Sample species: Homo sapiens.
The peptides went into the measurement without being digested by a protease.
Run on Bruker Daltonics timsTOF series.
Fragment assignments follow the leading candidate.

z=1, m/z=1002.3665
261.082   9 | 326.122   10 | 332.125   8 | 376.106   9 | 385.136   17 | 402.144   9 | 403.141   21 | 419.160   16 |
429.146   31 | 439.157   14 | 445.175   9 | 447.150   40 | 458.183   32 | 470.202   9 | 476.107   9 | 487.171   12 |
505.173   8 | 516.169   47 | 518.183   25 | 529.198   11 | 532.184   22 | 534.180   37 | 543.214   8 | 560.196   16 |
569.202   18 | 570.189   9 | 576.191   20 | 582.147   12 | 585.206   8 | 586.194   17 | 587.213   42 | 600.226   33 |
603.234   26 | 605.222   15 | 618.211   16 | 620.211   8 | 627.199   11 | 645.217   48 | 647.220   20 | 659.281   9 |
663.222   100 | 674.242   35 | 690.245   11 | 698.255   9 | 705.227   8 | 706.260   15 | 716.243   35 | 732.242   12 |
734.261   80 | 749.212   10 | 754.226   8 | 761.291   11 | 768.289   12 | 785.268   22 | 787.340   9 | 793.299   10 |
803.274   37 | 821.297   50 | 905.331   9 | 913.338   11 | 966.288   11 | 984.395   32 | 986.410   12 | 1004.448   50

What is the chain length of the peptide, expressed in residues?
It has 9 residues.

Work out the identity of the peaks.
600.226 (y5); 403.141 (b4); 534.180 (b5); 663.222 (b6); 734.261 (b7); 516.169 (b5-H2O); 645.217 (b6-H2O); 716.243 (b7-H2O); 803.274 (b8-H2O); 706.260 (a7); 332.125 (MEA internal); 419.160 (MEAS internal); 447.150 (EADM internal)

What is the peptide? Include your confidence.
SEADMEASY - 99%